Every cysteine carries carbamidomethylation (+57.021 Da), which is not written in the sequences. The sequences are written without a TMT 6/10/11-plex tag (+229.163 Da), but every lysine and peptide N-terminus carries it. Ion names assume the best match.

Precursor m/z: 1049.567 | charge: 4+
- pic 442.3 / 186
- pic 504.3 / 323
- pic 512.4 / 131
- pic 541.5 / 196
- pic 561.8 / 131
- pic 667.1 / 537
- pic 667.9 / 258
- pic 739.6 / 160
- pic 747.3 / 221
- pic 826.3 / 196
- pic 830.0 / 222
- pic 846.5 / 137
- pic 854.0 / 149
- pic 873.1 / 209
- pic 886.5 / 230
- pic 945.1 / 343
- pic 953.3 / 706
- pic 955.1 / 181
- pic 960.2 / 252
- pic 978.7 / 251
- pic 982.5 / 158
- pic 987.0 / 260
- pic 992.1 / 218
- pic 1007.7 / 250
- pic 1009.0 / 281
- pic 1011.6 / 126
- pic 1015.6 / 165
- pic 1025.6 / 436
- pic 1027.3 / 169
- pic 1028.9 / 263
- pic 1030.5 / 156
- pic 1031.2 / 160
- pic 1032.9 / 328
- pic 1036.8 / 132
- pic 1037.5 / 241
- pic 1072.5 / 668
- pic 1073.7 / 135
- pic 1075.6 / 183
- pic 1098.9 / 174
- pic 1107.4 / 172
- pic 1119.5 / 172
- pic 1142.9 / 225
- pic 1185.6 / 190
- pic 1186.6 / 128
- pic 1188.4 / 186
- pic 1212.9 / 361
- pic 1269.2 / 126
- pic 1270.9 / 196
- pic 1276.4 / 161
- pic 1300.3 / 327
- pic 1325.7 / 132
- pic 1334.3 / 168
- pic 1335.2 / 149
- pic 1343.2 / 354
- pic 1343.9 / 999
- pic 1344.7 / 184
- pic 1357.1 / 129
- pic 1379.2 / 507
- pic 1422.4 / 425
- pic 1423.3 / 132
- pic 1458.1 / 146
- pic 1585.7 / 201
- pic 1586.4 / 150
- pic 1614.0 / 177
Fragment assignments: 1072.5 = y9+, 1185.6 = y10+, 886.5 = y17++, 1343.2 = y25++, 1379.2 = y26++, 1422.4 = y27++, 1458.1 = y28++, 1585.7 = y31++, 442.3 = b2+, 541.5 = b3+, 1025.6 = b9+, 1007.7 = b9-H2O+, 1073.7 = y9+ iso1, 1186.6 = y10+ iso1
Peptide: VLVPAASSAPASASAPFLTQLITGSVNGTALPQCLAQAER at M+1
Confidence in the match: very likely
Not ruled out: none close
Calculated monoisotopic mass: 4193.2357 Da
Protein: Uroporphyrinogen-III synthase (PAPYR_9545, A0ABQ8UAR6)
Location: 186-225
Observed mass: 4194.239 Da (M+1 peak)
Order not shown by the fragments: V1-L2, P4-A9, P10-S12, P16-T23, G24-A30, P32-R40

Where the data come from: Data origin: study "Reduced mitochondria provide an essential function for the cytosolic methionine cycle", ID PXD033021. The sample comes from Paratrimastix pyriformis. Sample details: material: cells; tmt channels: differential centrifugation subcellular fractions (LOPIT). Proteins were proteolysed with trypsin. Mass spectrometer: Orbitrap Fusion. Fragmentation method: CID. Fragment tolerance: 0.5 m/z.